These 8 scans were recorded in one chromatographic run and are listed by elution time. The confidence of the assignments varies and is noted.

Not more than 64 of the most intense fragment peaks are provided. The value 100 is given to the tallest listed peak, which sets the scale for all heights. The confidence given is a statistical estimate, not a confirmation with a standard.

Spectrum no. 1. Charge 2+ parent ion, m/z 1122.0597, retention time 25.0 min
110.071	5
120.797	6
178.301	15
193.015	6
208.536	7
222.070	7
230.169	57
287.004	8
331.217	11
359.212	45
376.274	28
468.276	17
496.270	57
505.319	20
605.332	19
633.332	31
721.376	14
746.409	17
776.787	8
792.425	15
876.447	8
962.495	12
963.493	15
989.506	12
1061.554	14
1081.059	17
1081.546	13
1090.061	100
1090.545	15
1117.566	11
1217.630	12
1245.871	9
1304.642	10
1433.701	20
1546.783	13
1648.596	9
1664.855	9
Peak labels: 376.27 -> y1 +K[TMT6plex] | 505.32 -> y2 +E | 792.43 -> y5 +ASE | 359.21 -> b1 +[TMT6plex]-E | 496.27 -> b2 +H | 633.33 -> b3 +H | 746.41 -> b4 +L | 962.50 -> b6 +SE | 1061.55 -> b7 +V | 989.51 -> y7-CH4SO | 1117.57 -> y8-CH4SO | 331.22 -> a1 | 468.28 -> a2 | 605.33 -> a3 | 110.07 -> imm. H | 230.17 -> cleaved tag | 963.49 -> b6 iso1
Best match: [TMT6plex]-EHHLSEVQNM[Oxidation]ASEEK[TMT6plex] picked at isotope +1, probability 0.80 or [TMT6plex]-EHHLSEVQN[Deamidated]M[Oxidation]ASEEK[TMT6plex], probability 0.15

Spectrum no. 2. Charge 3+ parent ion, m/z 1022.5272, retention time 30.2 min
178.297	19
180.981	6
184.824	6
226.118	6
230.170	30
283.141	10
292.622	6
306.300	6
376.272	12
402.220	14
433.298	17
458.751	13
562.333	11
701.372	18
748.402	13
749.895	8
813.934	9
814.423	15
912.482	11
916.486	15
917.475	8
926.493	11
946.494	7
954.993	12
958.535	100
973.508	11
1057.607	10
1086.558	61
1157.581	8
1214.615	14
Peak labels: 376.27 -> y1 +K[TMT6plex] | 433.30 -> y2 +G | 562.33 -> y3 +E | 748.40 -> y5 +GE | 916.49 -> y7 +PA | 458.75 -> y7++ | 973.51 -> y8 +G | 1086.56 -> y9 +P[Oxidation] | 1157.58 -> y10 +A | 1214.62 -> y11 +G | 402.22 -> b2 +[TMT6plex]-GD | 1057.61 -> b6 | 701.37 -> b10++ | 749.90 -> b11++ +P | 813.93 -> b13++ +AG | 926.49 -> b15++ +PQ | 954.99 -> b16++ +G | 917.48 -> b15-H2O++ | 946.49 -> b16-NH3++ | 226.12 -> int(PQ) | 283.14 -> int(GPQ) | 230.17 -> cleaved tag
Best match: [TMT6plex]-GDQGP[Oxidation]K[TMT6plex]GETGPAGPQGAP[Oxidation]GPAGEEGK[TMT6plex], probability 0.70 or something unlisted, probability 0.30

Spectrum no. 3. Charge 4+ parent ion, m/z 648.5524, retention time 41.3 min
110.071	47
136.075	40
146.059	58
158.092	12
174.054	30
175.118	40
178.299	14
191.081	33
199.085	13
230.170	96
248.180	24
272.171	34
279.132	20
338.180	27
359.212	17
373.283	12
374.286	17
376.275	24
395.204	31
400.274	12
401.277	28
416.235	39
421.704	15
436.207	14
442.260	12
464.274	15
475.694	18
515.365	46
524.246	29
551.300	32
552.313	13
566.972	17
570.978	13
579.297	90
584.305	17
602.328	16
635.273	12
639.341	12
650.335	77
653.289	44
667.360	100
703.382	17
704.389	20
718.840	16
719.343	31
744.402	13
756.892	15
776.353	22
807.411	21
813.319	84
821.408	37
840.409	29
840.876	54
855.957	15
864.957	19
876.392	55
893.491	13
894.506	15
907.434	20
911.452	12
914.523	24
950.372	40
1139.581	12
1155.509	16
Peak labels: 175.12 -> y1 +R | 395.20 -> y3 +YG | 524.25 -> y4 +E | 653.29 -> y5 +E | 813.32 -> y6 +C[Carbamidomethyl] | 950.37 -> y7 +H | 475.69 -> y7++ | 718.84 -> y9++ +K[TMT6plex]E | 776.35 -> y10++ +D | 840.88 -> y11++ +E | 876.39 -> y12++ +A | 359.21 -> b1 +[TMT6plex]-E | 416.24 -> b2 +G | 579.30 -> b3 +Y | 650.34 -> b4 +A | 840.41 -> b5 +W[Trp->Kynurenin] | 911.45 -> b6 +A | 1155.51 -> b8 +ED | 756.89 -> b9++ +K[TMT6plex] | 821.41 -> b10++ +E | 158.09 -> y1-NH3 | 635.27 -> y5-H2O | 551.30 -> a3 | 110.07 -> imm. H | 136.08 -> imm. Y | 230.17 -> cleaved tag
Best match: [TMT6plex]-EGYAW[Trp->Kynurenin]AEDK[TMT6plex]EHC[Carbamidomethyl]EEYGR, probability 0.90
Theoretical neutral mass: 2590.1800 Da | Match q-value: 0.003

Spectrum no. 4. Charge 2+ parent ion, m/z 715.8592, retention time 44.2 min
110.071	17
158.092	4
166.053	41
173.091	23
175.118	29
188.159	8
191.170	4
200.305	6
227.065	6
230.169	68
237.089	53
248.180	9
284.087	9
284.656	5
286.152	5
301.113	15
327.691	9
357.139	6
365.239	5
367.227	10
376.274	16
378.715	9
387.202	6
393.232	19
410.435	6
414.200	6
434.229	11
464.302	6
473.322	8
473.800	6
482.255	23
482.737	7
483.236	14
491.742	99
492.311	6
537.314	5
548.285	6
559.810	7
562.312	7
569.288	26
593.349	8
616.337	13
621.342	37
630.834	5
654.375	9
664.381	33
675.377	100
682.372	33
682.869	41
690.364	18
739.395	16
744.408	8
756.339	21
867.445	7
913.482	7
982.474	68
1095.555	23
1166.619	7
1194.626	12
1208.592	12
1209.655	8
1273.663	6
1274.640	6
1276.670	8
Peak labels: 166.05 -> y1 +M[Oxidation] | 237.09 -> y2 +A | 367.23 -> b1 +[TMT6plex]-H | 482.26 -> b2 +D | 569.29 -> b3 +S | 682.37 -> b4 +I | 739.40 -> b5 +G | 867.45 -> b6 +Q | 434.23 -> b6++ | 982.47 -> b7 +D | 491.74 -> b7++ | 1095.56 -> b8 +L | 548.29 -> b8++ | 1194.63 -> b9 +V | 173.09 -> y2-CH4SO | 482.74 -> b7-H2O++ | 654.38 -> a4 | 301.11 -> int(GQD) | 110.07 -> imm. H | 230.17 -> cleaved tag
Best match: [TMT6plex]-HDSIGQDLVAM[Oxidation], probability 0.99
Theoretical neutral mass: 1429.7074 Da | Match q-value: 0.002

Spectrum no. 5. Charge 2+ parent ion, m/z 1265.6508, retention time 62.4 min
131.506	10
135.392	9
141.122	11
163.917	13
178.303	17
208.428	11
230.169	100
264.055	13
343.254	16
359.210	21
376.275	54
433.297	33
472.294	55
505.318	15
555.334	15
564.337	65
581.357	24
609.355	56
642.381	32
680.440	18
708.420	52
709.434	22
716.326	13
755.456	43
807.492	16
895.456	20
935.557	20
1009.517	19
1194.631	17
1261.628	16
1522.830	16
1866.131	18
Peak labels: 376.28 -> y1 +K[TMT6plex] | 564.34 -> y3 +GM | 343.25 -> b1 +[TMT6plex]-L | 472.29 -> b2 +E | 609.36 -> b3 +H | 708.42 -> b4 +V | 807.49 -> b5 +V | 935.56 -> b6 +Q | 581.36 -> a3 | 230.17 -> cleaved tag
Best match: [TMT6plex]-LEHVVQEENVDISEDGMK[TMT6plex] picked at isotope +1, probability 0.99
Theoretical neutral mass: 2528.2834 Da | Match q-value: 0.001

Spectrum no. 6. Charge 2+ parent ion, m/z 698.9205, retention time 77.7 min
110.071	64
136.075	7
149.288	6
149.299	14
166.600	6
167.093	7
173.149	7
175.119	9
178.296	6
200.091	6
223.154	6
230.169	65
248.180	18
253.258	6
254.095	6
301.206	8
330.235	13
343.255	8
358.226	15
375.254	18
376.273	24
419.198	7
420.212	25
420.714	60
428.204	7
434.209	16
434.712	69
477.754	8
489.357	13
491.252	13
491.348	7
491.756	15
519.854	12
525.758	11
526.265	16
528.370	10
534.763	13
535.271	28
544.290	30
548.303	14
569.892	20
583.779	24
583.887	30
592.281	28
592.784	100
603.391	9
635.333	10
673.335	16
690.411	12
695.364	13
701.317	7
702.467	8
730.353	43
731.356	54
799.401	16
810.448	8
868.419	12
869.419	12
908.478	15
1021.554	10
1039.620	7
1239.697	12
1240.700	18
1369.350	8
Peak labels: 376.27 -> y1 +K[TMT6plex] | 489.36 -> y2 +L | 603.39 -> y3 +N | 702.47 -> y4 +V | 1039.62 -> y6 +W[Trp->Kynurenin]F | 358.23 -> b1 +[TMT6plex]-Q | 548.30 -> b2 +W[Trp->Kynurenin] | 695.36 -> b3 +F | 908.48 -> b5 +VN | 1021.55 -> b6 +L | 330.24 -> a1 | 690.41 -> precursor-NH3++ | 230.17 -> cleaved tag
Best match: [TMT6plex]-QW[Trp->Kynurenin]FVNLK[TMT6plex], probability 0.40 or something unlisted, probability 0.60

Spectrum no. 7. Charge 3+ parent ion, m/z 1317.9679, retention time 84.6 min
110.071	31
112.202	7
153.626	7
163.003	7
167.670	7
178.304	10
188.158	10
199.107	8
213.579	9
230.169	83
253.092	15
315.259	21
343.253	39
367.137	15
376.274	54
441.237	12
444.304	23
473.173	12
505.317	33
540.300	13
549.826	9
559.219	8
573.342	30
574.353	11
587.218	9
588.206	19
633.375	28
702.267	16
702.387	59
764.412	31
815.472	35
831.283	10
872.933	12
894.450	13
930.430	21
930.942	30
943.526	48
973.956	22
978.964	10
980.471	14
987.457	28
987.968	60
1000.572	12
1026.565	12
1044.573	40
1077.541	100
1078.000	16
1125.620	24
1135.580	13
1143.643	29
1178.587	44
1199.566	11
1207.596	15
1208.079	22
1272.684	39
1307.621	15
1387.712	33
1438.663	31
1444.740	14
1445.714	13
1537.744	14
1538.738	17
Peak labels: 376.27 -> y1 +K[TMT6plex] | 505.32 -> y2 +E | 633.38 -> y3 +Q | 764.41 -> y4 +M | 1077.54 -> y7 +PSE | 1178.59 -> y8 +T | 1307.62 -> y9 +E | 1438.66 -> y10 +M | 1537.74 -> y11 +V | 343.25 -> b1 +[TMT6plex]-L | 444.30 -> b2 +T | 573.34 -> b3 +E | 702.39 -> b4 +E | 815.47 -> b5 +L | 943.53 -> b6 +Q | 1044.57 -> b7 +T | 1143.64 -> b8 +V | 1272.68 -> b9 +E | 1387.71 -> b10 +N[Deamidated] | 1444.74 -> b11 +G | 872.93 -> b13++ +YH | 987.46 -> b15++ +DN | 980.47 -> y15-H2O++ | 1026.57 -> b7-H2O | 1125.62 -> b8-H2O | 978.96 -> b15-NH3++ | 1078.00 -> b17-NH3++ | 315.26 -> a1 | 199.11 -> int(PT) | 253.09 -> int(HD) | 367.14 -> int(HDN) | 473.17 -> int(N[Deamidated]GYH) | 540.30 -> int(PTLEV) | 110.07 -> imm. H | 230.17 -> cleaved tag | 1538.74 -> y11 iso1
Best match: [TMT6plex]-LTEELQTVEN[Deamidated]GYHDNPTLEVMETPSEMQEK[TMT6plex] picked at isotope +1, probability 0.90
Theoretical neutral mass: 3949.8855 Da

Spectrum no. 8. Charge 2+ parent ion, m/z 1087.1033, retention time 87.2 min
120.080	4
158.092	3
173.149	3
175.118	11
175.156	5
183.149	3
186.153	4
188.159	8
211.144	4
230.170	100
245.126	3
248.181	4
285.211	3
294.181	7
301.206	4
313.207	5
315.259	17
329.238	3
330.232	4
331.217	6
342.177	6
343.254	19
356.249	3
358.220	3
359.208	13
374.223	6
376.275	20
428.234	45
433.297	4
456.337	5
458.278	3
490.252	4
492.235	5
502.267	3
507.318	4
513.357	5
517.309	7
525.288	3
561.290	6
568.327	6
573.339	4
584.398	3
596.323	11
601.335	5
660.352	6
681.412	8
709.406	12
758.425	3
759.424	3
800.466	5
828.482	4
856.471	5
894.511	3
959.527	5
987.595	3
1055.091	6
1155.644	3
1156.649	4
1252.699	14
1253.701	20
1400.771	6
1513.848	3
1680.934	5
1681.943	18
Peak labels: 175.12 -> y1 +R | 359.21 -> y3 +PS | 458.28 -> y4 +V | 959.53 -> y9 | 1155.64 -> y11 +PV | 1252.70 -> y12 +P | 1680.93 -> y16 | 492.24 -> b2 +[TMT6plex]-M[Oxidation]D | 158.09 -> y1-NH3 | 245.13 -> y2-NH3 | 342.18 -> y3-NH3 | 428.23 -> b2-CH4SO | 525.29 -> b3-CH4SO | 596.32 -> b4-CH4SO | 709.41 -> b5-CH4SO | 856.47 -> b6-CH4SO | 561.29 -> a3 | 120.08 -> imm. F | 230.17 -> cleaved tag | 1156.65 -> y11 iso1 | 1253.70 -> y12 iso1 | 1681.94 -> y16 iso1
Best match: [TMT6plex]-M[Oxidation]DPALFPPVPLFSGVPSR picked at isotope +1, probability 0.65 or something unlisted, probability 0.35

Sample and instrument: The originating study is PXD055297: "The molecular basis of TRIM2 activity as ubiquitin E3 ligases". Species listed for the study: Homo sapiens and Mus musculus. The sample: method: TMT isobaric labelling, high pH reversed-phase fractionation, nanoLC-MS/MS DDA; fraction: fraction 7. The digesting enzyme was trypsin. Ions fragmented via HCD.